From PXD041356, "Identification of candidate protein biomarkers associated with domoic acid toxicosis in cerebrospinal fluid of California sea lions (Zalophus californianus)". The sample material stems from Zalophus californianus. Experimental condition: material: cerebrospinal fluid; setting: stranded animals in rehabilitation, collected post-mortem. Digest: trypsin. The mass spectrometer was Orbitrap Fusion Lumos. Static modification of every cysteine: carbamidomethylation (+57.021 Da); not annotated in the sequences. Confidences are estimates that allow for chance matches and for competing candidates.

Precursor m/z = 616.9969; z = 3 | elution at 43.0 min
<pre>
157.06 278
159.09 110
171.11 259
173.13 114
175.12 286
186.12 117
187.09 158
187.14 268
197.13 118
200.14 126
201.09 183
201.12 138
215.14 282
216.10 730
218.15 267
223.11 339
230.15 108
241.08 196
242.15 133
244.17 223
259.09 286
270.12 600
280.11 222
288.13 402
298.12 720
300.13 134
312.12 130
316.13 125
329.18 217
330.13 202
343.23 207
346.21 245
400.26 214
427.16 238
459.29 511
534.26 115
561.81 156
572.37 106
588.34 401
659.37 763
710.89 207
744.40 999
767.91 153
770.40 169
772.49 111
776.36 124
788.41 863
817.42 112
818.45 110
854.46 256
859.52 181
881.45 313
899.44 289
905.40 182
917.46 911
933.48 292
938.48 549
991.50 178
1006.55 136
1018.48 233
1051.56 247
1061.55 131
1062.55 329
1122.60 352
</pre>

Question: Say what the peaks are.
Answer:
* 175.12 = y1
* 216.10 = b2
* 242.15 = int. GAI
* 300.13 = int. NGGA
* 534.26 = y6
* 561.81 = y12++
* 710.89 = y16++
* 744.40 = y8
* 767.91 = y17++
* 938.48 = y10
* 1051.56 = y11
* 1122.60 = y12

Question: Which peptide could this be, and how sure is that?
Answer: TNVNGGAIALGHPLGGSGTR, probability 99%
Probably mixed in: EWEEAELQAK (2+), giving y2 218.15, b2 316.13, y3 346.21, y4 459.29, y5 588.34, y6 659.37, y7 788.41, y8 917.46